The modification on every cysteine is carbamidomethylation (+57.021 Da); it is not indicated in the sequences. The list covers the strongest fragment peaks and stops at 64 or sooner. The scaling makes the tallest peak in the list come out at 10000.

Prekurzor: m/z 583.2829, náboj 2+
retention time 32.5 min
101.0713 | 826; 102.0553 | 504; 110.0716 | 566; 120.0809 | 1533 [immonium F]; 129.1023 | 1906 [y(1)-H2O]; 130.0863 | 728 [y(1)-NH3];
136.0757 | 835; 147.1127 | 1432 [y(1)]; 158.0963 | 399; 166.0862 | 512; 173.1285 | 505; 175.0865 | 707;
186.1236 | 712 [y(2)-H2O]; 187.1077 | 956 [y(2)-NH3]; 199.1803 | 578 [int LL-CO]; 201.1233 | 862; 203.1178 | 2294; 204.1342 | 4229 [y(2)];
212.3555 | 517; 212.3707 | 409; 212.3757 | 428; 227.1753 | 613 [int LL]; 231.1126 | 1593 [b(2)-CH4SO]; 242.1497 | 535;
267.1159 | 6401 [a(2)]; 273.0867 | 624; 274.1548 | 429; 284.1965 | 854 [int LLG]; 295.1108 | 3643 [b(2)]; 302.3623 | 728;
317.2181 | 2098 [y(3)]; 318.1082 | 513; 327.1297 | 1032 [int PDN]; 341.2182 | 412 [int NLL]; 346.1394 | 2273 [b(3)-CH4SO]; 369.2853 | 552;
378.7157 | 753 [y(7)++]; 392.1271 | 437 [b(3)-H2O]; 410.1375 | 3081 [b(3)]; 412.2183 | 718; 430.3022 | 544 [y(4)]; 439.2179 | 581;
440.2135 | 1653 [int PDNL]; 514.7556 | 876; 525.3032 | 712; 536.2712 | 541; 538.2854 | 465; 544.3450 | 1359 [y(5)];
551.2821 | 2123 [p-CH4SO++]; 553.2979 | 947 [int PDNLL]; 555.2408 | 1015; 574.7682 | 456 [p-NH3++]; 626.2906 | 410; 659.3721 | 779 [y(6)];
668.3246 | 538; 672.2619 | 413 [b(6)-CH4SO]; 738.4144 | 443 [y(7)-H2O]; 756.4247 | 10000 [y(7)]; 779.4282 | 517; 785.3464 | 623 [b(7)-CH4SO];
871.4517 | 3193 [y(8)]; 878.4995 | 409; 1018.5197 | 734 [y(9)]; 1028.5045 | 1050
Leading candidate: M(+15.99)FDPDNLLGK
How sure: very high
Chemical formula: C51H80N12O17S | Precursor mass error: +2.3 ppm | Share of listed intensity explained: 74%

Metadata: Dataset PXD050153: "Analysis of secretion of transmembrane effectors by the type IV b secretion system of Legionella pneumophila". Source species: Legionella pneumophila. For digestion, trypsin was used. The mass spectrometer used was Q Exactive, with HCD as the fragmentation method.